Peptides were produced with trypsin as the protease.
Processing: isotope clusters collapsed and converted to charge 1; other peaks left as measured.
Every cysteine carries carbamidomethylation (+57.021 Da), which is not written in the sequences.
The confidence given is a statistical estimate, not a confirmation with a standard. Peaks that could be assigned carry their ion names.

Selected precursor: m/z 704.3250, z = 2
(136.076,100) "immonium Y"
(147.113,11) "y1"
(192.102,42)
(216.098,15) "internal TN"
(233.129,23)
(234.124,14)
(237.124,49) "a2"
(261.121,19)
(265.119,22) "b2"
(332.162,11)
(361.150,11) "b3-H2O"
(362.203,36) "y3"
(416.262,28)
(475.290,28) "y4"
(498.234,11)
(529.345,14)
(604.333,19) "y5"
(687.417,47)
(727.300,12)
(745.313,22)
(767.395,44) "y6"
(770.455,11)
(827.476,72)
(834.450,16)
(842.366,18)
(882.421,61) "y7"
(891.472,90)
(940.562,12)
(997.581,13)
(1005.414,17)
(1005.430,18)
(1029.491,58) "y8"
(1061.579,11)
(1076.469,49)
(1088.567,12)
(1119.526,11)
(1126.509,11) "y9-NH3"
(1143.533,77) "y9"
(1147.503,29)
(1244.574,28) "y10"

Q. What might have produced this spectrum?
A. YTNFDYELSQK - very strong, 99%

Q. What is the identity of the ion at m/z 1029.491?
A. m/z 1029.491 is assigned as y8, that is, the last 8 residues (FDYELSQK), charge 1+.

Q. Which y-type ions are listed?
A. y1, y3, y4, y5, y6, y7, y8, y9 and y10.

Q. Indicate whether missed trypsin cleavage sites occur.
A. There are none.